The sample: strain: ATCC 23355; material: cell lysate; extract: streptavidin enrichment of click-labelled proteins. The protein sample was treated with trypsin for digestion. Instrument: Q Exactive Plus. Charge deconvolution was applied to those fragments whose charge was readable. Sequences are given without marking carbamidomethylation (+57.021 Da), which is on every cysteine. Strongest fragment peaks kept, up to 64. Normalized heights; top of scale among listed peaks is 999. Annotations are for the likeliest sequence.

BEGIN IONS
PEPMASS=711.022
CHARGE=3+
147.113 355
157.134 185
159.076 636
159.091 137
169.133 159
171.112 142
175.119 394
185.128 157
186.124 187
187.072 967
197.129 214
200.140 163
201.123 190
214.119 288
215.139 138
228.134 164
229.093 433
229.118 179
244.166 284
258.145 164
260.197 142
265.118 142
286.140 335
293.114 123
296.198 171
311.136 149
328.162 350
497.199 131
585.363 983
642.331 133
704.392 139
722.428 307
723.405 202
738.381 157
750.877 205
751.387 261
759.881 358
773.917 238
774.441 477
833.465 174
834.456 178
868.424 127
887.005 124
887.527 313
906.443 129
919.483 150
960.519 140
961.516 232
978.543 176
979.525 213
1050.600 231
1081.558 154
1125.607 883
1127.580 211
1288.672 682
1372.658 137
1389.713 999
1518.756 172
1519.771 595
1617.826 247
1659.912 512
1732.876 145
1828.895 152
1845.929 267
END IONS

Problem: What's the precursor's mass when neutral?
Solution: Taking the proton mass 1.00728 off the m/z and then multiplying by 3 gives 2130.044 Da.

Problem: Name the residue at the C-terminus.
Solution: The residue is lysine (K).

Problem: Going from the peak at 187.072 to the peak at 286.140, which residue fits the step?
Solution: The gap equals 99.068 and corresponds to valine (V), which has a residue mass of 99.068.

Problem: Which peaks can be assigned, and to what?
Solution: y(1)+ 147.113, a(2)+ 159.076, int AV 171.112, int VN-CO 186.124, b(2)+ 187.072, int VE-CO 201.123, int VN 214.119, int NN 229.093, int VE 229.118, a(3)+ 258.145, y(2)+ 260.197, int TY 265.118, b(3)+ 286.140, int VNN 328.162, b(5)-NH3+ 497.199, y(5)+ 585.363, y(6)+ 722.428, y(12)-H2O++ 750.877, y(12)++ 759.881, y(7)-NH3+ 833.465, y(8)-H2O+ 960.519, y(8)-NH3+ 961.516, y(8)+ 978.543, y(9)+ 1125.607, y(10)+ 1288.672, y(11)+ 1389.713, y(12)+ 1518.756, y(13)+ 1617.826, y(15)-NH3+ 1828.895, y(15)+ 1845.929

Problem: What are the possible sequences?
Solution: DAVNNVETYFQQHPDLLK (confidence 99%)

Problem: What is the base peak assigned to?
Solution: m/z 1389.713: y(11)+, the last 11 residues (TYFQQHPDLLK), charge 1+.

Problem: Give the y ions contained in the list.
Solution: y1, y2, y5, y6, y8, y9, y10, y11, y12, y13 and y15.

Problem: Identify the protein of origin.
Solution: Phosphate transporter (TUM16652_45810, A0ABD0BXA2), residues 265 to 282 (other genes whose proteins hold it: 3).

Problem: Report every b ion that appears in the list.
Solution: b2 and b3.